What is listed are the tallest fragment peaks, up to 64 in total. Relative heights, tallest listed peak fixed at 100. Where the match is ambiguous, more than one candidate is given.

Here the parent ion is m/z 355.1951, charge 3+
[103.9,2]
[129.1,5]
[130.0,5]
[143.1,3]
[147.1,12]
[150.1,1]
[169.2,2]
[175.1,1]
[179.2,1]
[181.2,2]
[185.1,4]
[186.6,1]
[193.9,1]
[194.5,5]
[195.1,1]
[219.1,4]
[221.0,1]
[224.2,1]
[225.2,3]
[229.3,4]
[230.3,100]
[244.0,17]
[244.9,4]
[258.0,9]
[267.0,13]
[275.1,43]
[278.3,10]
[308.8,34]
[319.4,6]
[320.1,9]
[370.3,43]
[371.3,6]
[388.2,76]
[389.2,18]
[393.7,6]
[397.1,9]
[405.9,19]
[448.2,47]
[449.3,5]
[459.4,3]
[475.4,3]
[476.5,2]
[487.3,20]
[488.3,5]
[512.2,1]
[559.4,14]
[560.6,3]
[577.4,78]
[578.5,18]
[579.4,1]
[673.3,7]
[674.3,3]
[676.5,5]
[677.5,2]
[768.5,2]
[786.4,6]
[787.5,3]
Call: HHIVEGLMK - 99%
Formula: C47H78N14O12S
Monoisotopic mass: 1062.5644 Da
Error: -0.9 ppm
Explained intensity: 65%
Bonds covered: 7 of 8
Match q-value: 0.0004
From protein: DNA topoisomerase 4 subunit A (parC, Q45066)
Location: 375-383
Protein's organism: Bacillus subtilis
Neutral mass: 1062.563 Da
Order taken from the database: none
Fragment assignments:
y1-H2O	129.1
y1	147.1
b4++	244.0
b2	275.1
y2	278.3
b5++	308.8
b3-H2O	370.3
b3-H2O isotope	371.3
b3	388.2
b3 isotope	389.2
b7++	393.7
y4	448.2
y4 isotope	449.3
b8++	459.4
b4	487.3
b4 isotope	488.3
y5	577.4
y5 isotope	578.5
b6	673.3
b6 isotope	674.3
b7	786.4
b7 isotope	787.5

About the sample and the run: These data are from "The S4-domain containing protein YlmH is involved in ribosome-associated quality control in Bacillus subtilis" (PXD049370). Organism of origin: Bacillus subtilis subsp. subtilis str. 168. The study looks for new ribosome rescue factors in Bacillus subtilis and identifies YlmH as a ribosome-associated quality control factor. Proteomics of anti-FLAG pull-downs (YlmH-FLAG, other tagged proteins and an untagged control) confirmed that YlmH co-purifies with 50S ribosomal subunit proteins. Conditions of this sample: strain: 168; material: cells; medium: LB; extract: anti-FLAG affinity pull-down, in-gel tryptic digest. The enzyme used for digestion was trypsin. Instrument = Q Exactive Plus. Fragments were measured at unit resolution, so match them within 0.5 m/z.